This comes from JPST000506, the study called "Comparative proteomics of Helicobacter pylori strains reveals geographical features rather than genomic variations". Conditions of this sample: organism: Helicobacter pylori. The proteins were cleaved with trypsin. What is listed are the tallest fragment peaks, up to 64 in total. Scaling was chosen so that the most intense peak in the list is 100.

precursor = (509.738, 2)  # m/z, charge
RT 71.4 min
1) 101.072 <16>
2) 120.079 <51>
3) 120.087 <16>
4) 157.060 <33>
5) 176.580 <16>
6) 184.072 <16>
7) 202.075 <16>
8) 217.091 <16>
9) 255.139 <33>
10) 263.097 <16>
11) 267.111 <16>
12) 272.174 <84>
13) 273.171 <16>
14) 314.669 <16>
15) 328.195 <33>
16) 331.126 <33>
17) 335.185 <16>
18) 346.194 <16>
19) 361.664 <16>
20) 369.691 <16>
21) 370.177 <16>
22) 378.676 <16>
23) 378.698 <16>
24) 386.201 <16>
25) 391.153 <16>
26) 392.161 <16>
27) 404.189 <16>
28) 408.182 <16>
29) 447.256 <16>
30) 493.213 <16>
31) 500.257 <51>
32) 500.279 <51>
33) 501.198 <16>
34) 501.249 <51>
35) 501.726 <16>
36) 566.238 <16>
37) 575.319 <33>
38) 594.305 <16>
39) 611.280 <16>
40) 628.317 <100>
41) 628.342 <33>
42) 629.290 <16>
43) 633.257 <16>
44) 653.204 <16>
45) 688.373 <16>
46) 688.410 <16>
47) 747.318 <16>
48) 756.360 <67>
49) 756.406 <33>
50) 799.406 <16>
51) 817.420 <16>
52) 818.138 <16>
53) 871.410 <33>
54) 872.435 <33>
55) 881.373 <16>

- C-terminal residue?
  R, arginine.

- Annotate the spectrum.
  101.072 = immonium Q, 120.079 = immonium F, 255.139 = y2-NH3, 263.097 = b2, 272.174 = y2, 314.669 = y5 2+, 370.177 = y6-NH3 2+, 378.698 = y6 2+, 386.201 = y3, 391.153 = b3, 500.257 = y4, 501.198 = b4-H2O, 611.280 = y5-NH3, 628.317 = y5, 633.257 = b5, 747.318 = b6, 756.360 = y6, 871.410 = y7

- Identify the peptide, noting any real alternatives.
  - FDQQNNPR (confidence 99%)

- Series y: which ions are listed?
  y2, y3, y4, y5, y6 and y7.